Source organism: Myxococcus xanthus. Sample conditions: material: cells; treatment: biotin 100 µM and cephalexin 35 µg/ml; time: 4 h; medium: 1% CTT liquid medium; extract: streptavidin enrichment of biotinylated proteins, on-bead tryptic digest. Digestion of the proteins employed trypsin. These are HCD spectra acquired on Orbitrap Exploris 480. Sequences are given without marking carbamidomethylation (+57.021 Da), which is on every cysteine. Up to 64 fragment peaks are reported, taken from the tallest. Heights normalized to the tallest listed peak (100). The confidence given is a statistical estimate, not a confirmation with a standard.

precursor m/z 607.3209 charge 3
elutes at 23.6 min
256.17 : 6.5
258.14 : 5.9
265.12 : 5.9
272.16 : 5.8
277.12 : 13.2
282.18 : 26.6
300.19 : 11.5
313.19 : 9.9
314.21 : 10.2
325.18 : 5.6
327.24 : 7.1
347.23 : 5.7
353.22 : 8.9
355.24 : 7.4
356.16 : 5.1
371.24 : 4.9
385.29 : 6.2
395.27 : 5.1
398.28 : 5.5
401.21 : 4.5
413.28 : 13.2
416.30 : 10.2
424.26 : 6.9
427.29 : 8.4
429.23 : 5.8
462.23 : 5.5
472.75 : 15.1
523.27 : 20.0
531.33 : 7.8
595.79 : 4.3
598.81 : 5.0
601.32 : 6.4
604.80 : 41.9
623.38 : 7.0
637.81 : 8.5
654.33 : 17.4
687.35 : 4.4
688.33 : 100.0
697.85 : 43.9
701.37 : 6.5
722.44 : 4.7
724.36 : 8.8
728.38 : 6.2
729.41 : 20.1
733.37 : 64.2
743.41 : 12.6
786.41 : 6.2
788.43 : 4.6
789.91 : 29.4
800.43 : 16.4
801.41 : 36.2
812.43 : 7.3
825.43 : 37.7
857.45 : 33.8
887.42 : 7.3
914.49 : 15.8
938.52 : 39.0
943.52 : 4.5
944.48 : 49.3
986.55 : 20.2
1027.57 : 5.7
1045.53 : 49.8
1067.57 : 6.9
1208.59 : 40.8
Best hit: GLALASVYTSGGPDDLKR
Confidence: firm
Competing matches: nothing close
Mods: none
Molecular formula: C79H130N22O27
Calculated mass: 1818.9476 Da
Precursor error: -3.7 ppm
Species: Myxococcus xanthus
Ion assignments: 256.17 -> internal-ALA | 258.14 -> internal-ASV | 265.12 -> internal-YT | 272.16 -> internal-LAS | 327.24 -> a4 | 355.24 -> b4 | 416.30 -> y3 | 429.23 -> y8 2+ | 472.75 -> y9 2+ | 523.27 -> y10 2+ | 531.33 -> y4 | 595.79 -> y11-H2O 2+ | 601.32 -> p-H2O 3+ | 604.80 -> y11 2+ | 654.33 -> y12 2+ | 697.85 -> y13 2+ | 724.36 -> y14-H2O 2+ | 733.37 -> y14 2+ | 743.41 -> y6 | 789.91 -> y15 2+ | 800.43 -> y7 | 825.43 -> y16 2+ | 857.45 -> y8 | 944.48 -> y9 | 1045.53 -> y10 | 1208.59 -> y11
Probable second peptide in the scan: FESEVYILSK (2+), giving 277.12 -> b2 | 347.23 -> y3 | 623.38 -> y5 | 938.52 -> y8 | 1067.57 -> y9